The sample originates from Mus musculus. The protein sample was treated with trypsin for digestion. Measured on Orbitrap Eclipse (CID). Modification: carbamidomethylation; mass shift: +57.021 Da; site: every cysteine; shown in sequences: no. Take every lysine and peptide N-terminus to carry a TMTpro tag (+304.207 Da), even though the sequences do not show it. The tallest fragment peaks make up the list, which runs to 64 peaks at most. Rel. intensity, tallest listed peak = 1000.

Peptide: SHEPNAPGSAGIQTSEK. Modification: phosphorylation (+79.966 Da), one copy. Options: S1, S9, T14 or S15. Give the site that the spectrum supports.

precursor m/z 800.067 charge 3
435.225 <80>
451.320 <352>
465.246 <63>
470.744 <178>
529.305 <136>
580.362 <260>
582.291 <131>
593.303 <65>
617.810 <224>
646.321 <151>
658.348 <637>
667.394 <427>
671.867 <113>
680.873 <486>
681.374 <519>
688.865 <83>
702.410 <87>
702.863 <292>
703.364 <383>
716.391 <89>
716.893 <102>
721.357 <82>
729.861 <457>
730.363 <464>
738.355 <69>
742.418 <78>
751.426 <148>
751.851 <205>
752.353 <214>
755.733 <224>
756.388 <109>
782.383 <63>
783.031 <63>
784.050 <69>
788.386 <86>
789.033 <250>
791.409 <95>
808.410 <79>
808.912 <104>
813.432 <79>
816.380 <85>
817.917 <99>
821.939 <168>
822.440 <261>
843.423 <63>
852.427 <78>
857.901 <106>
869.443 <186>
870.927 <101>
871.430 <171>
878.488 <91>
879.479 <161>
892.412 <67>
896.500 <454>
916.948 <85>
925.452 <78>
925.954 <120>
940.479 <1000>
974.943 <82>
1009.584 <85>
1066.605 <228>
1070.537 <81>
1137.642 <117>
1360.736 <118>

The modification sits at S9, so the peptide is SHEPNAPGS(ph)AGIQTSEK. Fits S9, not T14: b12++ at 751.851, y5 at 896.500 and y7 at 1066.605. Take y3 at 667.394, y5 at 896.500 and y7 at 1066.605: this evidence fits S9 and not S15. With the modification on S9 there is a fit to b3 at 658.348, y11++ at 729.861 and b6 at 940.479; with it on S1 there is not.

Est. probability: 99%
Marked peaks: {"435.225": "b5++", "451.320": "y1", "470.744": "b6++", "529.305": "b2", "580.362": "y2", "582.291": "b9-H3PO4++", "617.810": "b10-H3PO4++", "646.321": "b11-H3PO4++", "658.348": "b3", "667.394": "y3", "680.873": "y11-H3PO4++", "681.374": "y11-H3PO4++ isotope", "702.863": "b12-H3PO4++", "703.364": "b12-H3PO4++ isotope", "716.391": "y12-H3PO4++", "716.893": "y12-H3PO4++ isotope", "729.861": "y11++", "730.363": "y11++ isotope", "751.851": "b12++", "752.353": "b12++ isotope", "821.939": "y14-H3PO4++", "822.440": "y14-H3PO4++ isotope", "869.443": "b5", "870.927": "y14++", "871.430": "y14++ isotope", "878.488": "y5-H2O", "879.479": "y5-NH3", "896.500": "y5", "925.452": "b16-H3PO4++", "925.954": "b16-H3PO4++ isotope", "940.479": "b6", "1009.584": "y6", "1066.605": "y7", "1137.642": "y8", "1360.736": "y11-H3PO4"}